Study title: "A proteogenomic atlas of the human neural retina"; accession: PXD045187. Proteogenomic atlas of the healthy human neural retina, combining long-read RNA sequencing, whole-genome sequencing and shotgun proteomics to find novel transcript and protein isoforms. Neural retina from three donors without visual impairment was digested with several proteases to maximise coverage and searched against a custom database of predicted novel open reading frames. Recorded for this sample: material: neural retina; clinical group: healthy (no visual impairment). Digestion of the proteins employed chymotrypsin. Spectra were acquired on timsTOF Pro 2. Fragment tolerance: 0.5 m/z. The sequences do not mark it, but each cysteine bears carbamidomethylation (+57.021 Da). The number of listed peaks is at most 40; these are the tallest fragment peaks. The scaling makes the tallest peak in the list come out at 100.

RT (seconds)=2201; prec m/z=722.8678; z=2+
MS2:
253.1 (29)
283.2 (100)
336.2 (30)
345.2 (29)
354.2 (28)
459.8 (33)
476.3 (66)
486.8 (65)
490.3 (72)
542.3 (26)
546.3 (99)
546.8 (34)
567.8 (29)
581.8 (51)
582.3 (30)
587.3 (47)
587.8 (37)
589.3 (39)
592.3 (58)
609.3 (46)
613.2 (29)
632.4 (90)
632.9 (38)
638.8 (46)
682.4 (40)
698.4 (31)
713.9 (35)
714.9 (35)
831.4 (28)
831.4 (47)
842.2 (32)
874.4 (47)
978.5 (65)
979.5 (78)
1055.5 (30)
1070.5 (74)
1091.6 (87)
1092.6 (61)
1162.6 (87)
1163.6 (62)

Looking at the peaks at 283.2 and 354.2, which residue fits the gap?
The observed gap, 71.0, agrees with the residue mass of alanine (A), 71.0.

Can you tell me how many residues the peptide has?
The peptide has 12 residues.

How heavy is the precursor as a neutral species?
Evaluating 2 × (m/z − 1.00728) gives 1443.721 Da.

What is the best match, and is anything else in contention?
FPKITEDFIATY
Chance of being right: 99%

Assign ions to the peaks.
283.2 (y2), 546.3 (b9++), 632.4 (b11++), 1091.6 (b9), 1162.6 (b10), 978.5 (b8), 1163.6 (b10 isotope), 1092.6 (b9 isotope), 581.8 (b10++), 587.3 (b5), 831.4 (b7), 713.9 (precursor-H2O++), 698.4 (b6-H2O), 336.2 (y3-H2O), 345.2 (a3), 354.2 (y3)